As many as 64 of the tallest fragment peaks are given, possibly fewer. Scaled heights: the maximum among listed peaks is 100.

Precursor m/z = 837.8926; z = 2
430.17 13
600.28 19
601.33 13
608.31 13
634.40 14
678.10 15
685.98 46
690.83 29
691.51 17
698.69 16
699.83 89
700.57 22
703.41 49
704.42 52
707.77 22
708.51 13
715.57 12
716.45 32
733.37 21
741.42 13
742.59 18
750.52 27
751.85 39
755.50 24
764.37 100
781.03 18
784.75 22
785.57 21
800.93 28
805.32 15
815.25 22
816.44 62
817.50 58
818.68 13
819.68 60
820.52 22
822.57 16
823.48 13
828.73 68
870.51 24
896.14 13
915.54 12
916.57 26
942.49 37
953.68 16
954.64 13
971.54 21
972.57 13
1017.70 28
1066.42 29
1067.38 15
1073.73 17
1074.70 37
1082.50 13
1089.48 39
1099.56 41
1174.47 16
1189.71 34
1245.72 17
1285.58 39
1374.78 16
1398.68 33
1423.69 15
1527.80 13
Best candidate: [Carbamidomethyl]-DKEGVFHTQWIEE (more likely than not); alternatively D[Carbamidomethyl]KEGVFHTQWIEE (less likely)
Protein: 6-phosphogluconate dehydrogenase, decarboxylating (gnd, Q931R3)
Protein's organism: Staphylococcus aureus
Observed mass: 1673.771 Da
Annotated peaks for the first candidate: 430.17: b3 | 699.83: b11^2+ | 704.42: y5 | 733.37: b6 | 751.85: y12^2+ | 764.37: b12^2+ | 805.32: y6 | 828.73: precursor-H2O^2+ | 870.51: b7 | 942.49: y7 | 971.54: b8 | 972.57: b8 isotope | 1082.50: b9-NH3 | 1089.48: y8 | 1099.56: b9 | 1245.72: y10 | 1285.58: b10 | 1374.78: y11 | 1398.68: b11 | 1527.80: b12

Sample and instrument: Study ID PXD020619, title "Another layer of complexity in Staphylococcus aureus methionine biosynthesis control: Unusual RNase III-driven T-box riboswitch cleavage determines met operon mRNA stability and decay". Species: Staphylococcus aureus subsp. aureus str. Newman. Recorded for this sample: strain: Newman; material: cells; medium: chemically defined medium without methionine; treatment: methionine addition after methionine deprivation; dose: 10 mM methionine; time: 240 min after methionine addition; method: Orbitrap Elite, label-free. Proteolysis was carried out with trypsin. The fragmentation method was CID. Fragment tolerance: 0.5 m/z.